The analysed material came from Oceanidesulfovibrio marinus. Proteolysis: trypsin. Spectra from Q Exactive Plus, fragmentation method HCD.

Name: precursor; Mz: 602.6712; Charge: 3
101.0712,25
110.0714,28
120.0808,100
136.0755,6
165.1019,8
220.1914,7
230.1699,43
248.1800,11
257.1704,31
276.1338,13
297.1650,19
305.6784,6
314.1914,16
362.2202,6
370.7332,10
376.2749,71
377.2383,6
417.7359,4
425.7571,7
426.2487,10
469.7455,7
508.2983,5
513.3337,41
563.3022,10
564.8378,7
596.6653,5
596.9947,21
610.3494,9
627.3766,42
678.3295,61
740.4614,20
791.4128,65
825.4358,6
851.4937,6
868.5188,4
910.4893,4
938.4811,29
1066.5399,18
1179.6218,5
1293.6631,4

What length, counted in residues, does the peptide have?
Residues: 11.

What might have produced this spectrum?
1. [+229.1629]-FADDLFQLNHK[+229.1629] | almost certain, 99%

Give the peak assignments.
{"376.2749": "y_1+", "513.3337": "y_2+", "257.1704": "y_2++", "627.3766": "y_3+", "314.1914": "y_3++", "740.4614": "y_4+", "370.7332": "y_4++", "868.5188": "y_5+", "508.2983": "y_6++", "564.8378": "y_7++", "377.2383": "b_1+", "563.3022": "b_3+", "678.3295": "b_4+", "791.4128": "b_5+", "938.4811": "b_6+", "1066.5399": "b_7+", "1179.6218": "b_8+", "1293.6631": "b_9+", "610.3494": "y_3-NH3+", "305.6784": "y_3-NH3++", "362.2202": "y_4-NH3++", "851.4937": "y_5-NH3+", "426.2487": "y_5-NH3++", "910.4893": "a_6+", "596.6653": "precursor-H2O+++", "596.9947": "precursor-NH3+++", "276.1338": "FQ internal", "101.0712": "immonium Q", "110.0714": "immonium H", "120.0808": "immonium F", "230.1699": "whole tag"}

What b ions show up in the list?
b1, b3, b4, b5, b6, b7, b8 and b9.

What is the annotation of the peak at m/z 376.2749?
Identity of m/z 376.2749: y_1+ - the last residue (K), charge 1+.